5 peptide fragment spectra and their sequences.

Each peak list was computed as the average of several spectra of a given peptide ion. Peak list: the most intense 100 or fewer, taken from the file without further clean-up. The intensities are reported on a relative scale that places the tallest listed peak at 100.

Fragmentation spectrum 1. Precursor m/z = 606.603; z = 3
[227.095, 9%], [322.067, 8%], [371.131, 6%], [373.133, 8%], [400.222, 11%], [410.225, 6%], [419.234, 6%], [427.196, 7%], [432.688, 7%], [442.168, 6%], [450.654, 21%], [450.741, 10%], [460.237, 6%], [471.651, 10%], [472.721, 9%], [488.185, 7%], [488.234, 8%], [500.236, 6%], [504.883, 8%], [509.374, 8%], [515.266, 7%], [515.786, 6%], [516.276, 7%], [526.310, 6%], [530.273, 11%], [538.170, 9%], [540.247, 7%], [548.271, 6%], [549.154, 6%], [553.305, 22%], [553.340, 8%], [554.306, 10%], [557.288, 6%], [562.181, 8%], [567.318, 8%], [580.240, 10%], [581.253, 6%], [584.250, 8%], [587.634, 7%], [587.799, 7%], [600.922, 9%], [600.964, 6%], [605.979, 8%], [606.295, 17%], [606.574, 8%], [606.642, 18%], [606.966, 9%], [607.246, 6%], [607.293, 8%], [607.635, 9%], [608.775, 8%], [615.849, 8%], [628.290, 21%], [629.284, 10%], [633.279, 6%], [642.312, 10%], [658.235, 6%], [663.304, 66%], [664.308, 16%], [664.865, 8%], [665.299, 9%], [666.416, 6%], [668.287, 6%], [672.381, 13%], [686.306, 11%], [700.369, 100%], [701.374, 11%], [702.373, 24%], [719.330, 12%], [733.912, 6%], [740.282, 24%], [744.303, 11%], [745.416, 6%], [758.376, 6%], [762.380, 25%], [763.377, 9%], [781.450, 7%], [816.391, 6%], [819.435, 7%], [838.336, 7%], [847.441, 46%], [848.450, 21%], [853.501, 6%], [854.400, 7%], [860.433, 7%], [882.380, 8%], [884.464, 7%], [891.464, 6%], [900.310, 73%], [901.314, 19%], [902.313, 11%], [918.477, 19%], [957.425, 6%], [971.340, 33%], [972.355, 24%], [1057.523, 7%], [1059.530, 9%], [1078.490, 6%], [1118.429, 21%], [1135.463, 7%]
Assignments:
580.240 → y4
740.282 → y5
900.310 → y6
450.654 → y6(2+)
971.340 → y7
1118.429 → y8
553.305 → b5
700.369 → b6
847.441 → b7
918.477 → b8
1078.490 → b9
450.741 → b8-H2O(2+)
672.381 → a6
819.435 → a7
600.922 → precursor-NH3(3+)
554.306 → b5 iso1
701.374 → b6 iso1
848.450 → b7 iso1
901.314 → y6 iso1
902.313 → y6 iso2
972.355 → y7 iso1
What it could be:
- RPLGEFFAC(cam)C(cam)C(cam)IC(cam)K (probable, 90%)
Bond coverage: 6 of 13
Residues the ladder does not order: R1-E5, C11-K14

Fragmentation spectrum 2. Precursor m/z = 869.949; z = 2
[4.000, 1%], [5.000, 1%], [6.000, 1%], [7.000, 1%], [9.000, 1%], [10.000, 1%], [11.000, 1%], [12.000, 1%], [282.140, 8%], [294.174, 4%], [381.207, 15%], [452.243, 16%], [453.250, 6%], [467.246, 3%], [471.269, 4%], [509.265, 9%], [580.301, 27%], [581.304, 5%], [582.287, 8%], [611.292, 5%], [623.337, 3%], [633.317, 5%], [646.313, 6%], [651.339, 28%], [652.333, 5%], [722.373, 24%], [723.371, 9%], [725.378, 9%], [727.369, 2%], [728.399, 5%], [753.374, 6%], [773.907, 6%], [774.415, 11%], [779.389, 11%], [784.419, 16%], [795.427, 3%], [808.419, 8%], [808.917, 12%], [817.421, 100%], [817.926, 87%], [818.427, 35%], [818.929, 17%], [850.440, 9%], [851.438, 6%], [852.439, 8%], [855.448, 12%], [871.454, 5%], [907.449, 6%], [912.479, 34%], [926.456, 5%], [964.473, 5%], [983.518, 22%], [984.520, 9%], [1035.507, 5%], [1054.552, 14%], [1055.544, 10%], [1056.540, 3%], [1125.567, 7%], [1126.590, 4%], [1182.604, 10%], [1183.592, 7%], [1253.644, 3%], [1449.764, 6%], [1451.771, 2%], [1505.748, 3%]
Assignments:
282.140 → b3
381.207 → b4
452.243 → b5
509.265 → b6
580.301 → b7
651.339 → b8
722.373 → b9
779.389 → b10
850.440 → b11
907.449 → b12
964.473 → b13
1035.507 → b14
623.337 → a8
294.174 → internal PPV
453.250 → b5 iso1
581.304 → b7 iso1
652.333 → b8 iso1
723.371 → b9 iso1
851.438 → b11 iso1
What it could be:
- SPPVAGAAAGAGGAGAGALMKG (confident, 98%)
Bond coverage: 12 of 21
Residues the ladder does not order: S1-P3, G15-G22

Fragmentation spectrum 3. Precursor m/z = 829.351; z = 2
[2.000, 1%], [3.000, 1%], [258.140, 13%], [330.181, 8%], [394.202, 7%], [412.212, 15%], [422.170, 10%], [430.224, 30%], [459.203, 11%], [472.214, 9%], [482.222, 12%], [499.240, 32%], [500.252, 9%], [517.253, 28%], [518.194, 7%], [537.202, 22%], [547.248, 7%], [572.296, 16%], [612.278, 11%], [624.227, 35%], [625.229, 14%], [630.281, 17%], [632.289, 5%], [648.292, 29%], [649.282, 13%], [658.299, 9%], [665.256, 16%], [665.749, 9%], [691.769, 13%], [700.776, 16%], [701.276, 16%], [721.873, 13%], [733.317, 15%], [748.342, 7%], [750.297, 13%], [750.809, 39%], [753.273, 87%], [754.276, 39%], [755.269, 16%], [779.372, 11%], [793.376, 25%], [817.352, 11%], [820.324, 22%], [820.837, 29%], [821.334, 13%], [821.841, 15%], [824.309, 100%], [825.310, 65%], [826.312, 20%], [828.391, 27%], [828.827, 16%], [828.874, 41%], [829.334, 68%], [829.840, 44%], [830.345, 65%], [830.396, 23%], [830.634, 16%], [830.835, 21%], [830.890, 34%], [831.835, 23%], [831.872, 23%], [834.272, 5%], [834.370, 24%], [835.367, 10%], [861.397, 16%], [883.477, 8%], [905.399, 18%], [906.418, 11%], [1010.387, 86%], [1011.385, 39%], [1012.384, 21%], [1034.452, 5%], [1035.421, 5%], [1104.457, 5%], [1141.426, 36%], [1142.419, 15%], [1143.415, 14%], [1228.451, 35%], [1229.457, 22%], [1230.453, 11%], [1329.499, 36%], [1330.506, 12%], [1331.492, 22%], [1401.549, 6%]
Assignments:
422.170 → y3
537.202 → y4
624.227 → y5
753.273 → y6
824.309 → y7
1010.387 → y8
1141.426 → y9
1228.451 → y10
1329.499 → y11
665.256 → y11(2+)
700.776 → y12(2+)
750.297 → y13(2+)
258.140 → b3
430.224 → b5
517.253 → b6
648.292 → b7
834.370 → b8
905.399 → b9
1034.452 → b10
691.769 → y12-H2O(2+)
412.212 → b5-H2O
499.240 → b6-H2O
630.281 → b7-H2O
820.324 → precursor-H2O(2+)
820.837 → precursor-NH3(2+)
829.334 → precursor(2+)
518.194 → internal MWAE
500.252 → b6-H2O iso1
625.229 → y5 iso1
665.749 → y11(2+) iso1
701.276 → y12(2+) iso1
754.276 → y6 iso1
755.269 → y6 iso2
821.334 → precursor-NH3(2+) iso1
821.841 → precursor-NH3(2+) iso2
825.310 → y7 iso1
826.312 → y7 iso2
829.840 → precursor(2+) iso1
830.345 → precursor(2+) iso2
830.835 → precursor(2+) iso3
835.367 → b8 iso1
1011.385 → y8 iso1
1012.384 → y8 iso2
1142.419 → y9 iso1
1143.415 → y9 iso2
1229.457 → y10 iso1
1230.453 → y10 iso2
1330.506 → y11 iso1
What it could be:
- SAVATSMWAESDC(cam)SR (confident, 99%)
Bond coverage: 11 of 14
Residues the ladder does not order: S1-A2, C13-R15

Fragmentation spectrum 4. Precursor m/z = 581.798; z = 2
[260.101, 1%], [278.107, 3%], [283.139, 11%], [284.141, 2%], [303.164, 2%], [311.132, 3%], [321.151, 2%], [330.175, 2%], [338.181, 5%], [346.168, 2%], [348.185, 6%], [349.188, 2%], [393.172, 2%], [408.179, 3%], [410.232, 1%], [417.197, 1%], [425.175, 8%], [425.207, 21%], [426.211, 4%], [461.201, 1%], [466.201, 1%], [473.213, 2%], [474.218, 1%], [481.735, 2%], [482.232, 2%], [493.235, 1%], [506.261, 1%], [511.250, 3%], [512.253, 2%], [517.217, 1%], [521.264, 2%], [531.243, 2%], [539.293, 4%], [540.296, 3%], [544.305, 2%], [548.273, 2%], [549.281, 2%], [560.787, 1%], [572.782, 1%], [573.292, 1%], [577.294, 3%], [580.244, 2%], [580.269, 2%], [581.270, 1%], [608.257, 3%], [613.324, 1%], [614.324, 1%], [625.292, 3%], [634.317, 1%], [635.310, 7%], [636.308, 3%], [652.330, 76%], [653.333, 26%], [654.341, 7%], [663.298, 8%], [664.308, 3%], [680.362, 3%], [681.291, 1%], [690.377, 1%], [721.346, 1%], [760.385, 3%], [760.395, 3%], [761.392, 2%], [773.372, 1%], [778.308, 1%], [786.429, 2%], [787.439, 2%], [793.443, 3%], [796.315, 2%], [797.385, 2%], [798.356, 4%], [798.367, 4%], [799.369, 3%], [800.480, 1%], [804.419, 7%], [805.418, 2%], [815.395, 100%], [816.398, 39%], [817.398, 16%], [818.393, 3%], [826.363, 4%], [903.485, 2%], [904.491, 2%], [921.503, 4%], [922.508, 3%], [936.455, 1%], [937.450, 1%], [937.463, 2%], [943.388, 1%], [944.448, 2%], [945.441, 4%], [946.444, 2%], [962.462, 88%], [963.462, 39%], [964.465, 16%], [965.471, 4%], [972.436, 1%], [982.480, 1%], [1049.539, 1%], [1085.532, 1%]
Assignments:
338.181 → y2
425.207 → y3
652.330 → y5
815.395 → y6
962.462 → y7
481.735 → y7(2+)
348.185 → b3
511.250 → b4
625.292 → b5
321.151 → y2-NH3
408.179 → y3-NH3
521.264 → y4-NH3
634.317 → y5-H2O
635.310 → y5-NH3
797.385 → y6-H2O
798.367 → y6-NH3
944.448 → y7-H2O
945.441 → y7-NH3
473.213 → y7-NH3(2+)
330.175 → b3-H2O
493.235 → b4-H2O
608.257 → b5-NH3
721.346 → b6-NH3
572.782 → precursor-H2O(2+)
278.107 → internal YN
283.139 → internal FY-CO
311.132 → internal FY
425.175 → internal FYN
284.141 → internal FY-CO iso1
349.188 → b3 iso1
426.211 → y3 iso1
482.232 → y7(2+) iso1
512.253 → b4 iso1
573.292 → precursor-H2O(2+) iso1
636.308 → y5-NH3 iso1
653.333 → y5 iso1
654.341 → y5 iso2
799.369 → y6-NH3 iso1
816.398 → y6 iso1
817.398 → y6 iso2
818.393 → y6 iso3
946.444 → y7-NH3 iso1
963.462 → y7 iso1
964.465 → y7 iso2
965.471 → y7 iso3
What it could be:
- SLFYNISYR (confident, 99%)
Bond coverage: 6 of 8
Residues the ladder does not order: S1-L2, Y8-R9

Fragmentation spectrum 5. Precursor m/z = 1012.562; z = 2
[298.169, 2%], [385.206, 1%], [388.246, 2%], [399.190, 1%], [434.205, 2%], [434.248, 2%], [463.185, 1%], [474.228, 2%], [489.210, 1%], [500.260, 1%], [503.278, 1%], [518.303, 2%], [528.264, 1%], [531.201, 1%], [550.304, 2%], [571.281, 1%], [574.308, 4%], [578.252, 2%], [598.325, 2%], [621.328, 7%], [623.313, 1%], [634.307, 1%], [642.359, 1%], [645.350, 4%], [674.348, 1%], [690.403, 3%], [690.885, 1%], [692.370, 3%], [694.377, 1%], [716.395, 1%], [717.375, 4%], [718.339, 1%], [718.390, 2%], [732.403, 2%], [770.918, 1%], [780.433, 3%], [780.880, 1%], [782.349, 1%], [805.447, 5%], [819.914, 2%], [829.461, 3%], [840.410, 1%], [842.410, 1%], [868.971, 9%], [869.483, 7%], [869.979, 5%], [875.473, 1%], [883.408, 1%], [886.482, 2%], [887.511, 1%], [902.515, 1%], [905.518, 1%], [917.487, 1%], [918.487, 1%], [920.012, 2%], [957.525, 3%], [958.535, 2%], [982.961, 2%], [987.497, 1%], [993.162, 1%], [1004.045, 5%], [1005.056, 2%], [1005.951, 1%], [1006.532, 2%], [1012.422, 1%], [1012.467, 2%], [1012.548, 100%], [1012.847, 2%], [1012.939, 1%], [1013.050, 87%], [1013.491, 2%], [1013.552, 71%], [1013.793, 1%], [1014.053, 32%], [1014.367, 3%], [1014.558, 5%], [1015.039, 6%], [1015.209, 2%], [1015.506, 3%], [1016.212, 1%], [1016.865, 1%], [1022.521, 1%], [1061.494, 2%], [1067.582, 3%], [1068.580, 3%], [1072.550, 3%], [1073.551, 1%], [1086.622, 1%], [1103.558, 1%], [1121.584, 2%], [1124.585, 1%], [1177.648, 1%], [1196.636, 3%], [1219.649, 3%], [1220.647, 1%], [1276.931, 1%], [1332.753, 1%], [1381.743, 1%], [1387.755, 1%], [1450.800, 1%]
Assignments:
388.246 → y3
503.278 → y4
574.308 → y5
645.350 → y6
716.395 → y7
829.461 → y8
957.525 → y10
1219.649 → y12
1332.753 → y13
770.918 → y15(2+)
868.971 → y17(2+)
385.206 → b4
621.328 → b6
692.370 → b7
805.447 → b8
1067.582 → b10
1124.585 → b11
598.325 → b12(2+)
690.403 → b14(2+)
1450.800 → b15
875.473 → b18(2+)
1103.558 → y11-NH3
674.348 → b7-H2O
886.482 → b9-H2O
1177.648 → b12-H2O
1004.045 → precursor-NH3(2+)
1012.548 → precursor(2+)
518.303 → internal PVHAL
869.483 → y17(2+) iso1
869.979 → y17(2+) iso2
958.535 → y10 iso1
1013.050 → precursor(2+) iso1
1013.552 → precursor(2+) iso2
1014.053 → precursor(2+) iso3
1068.580 → b10 iso1
1220.647 → y12 iso1
What it could be:
- TSVPVHALVYGALAAADLQK (confident, 99%)
Bond coverage: 15 of 19
Residues the ladder does not order: T1-V3, V9-Y10, Q19-K20

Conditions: The biological source of the sample is Zea mays. Ions fragmented via CID.